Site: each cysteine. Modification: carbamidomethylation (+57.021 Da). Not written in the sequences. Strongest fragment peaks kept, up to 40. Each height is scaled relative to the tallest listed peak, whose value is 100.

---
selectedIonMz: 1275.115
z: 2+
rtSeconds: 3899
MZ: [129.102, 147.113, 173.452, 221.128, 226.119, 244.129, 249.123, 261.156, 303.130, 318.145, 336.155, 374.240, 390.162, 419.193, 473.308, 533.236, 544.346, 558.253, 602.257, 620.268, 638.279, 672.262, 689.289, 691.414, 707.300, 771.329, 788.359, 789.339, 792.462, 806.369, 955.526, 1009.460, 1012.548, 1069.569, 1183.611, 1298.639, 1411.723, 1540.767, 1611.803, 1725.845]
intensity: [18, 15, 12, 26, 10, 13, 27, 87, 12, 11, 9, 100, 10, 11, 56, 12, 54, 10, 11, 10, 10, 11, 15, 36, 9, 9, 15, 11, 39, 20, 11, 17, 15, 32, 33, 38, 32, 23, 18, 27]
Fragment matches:
129.102 y1-H2O+
147.113 y1+
221.128 a2+
244.129 y2-NH3+
249.123 b2+
261.156 y2+
303.130 int(STN)
318.145 b3-H2O+
336.155 b3+
374.240 y3+
390.162 int(STNS)
419.193 b4-H2O+
473.308 y4+
533.236 b5-H2O+
544.346 y5+
620.268 b6-H2O+
638.279 b6+
691.414 y6+
707.300 b7-H2O+
792.462 y7+
806.369 b8-H2O+
955.526 y8+
1009.460 b10+
1012.548 y9+
1069.569 y10+
1183.611 y11+
1298.639 y12+
1411.723 y13+
1540.767 y14+
1611.803 y15+
1725.845 y16+
Candidates, best first:
1) TFSTNSSVNAELDNGGYTFAVINK	0.99
PTMs: none | Monoisotopic mass: 2548.2082 Da | Intensity explained: 89% | Bonds covered: 19 of 23 | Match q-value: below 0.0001 | Order not fixed by the main ion series: T1-F2, T4-S6, S7-V8

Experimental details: The study covers Sulfurospirillum multivorans and Sulfurospirillum cavolei NBRC 109482. Recorded for this sample: material: cells; extract: crude extract, short SDS gel cleanup. Proteolysis: trypsin. Acquisition: HCD on Orbitrap Fusion.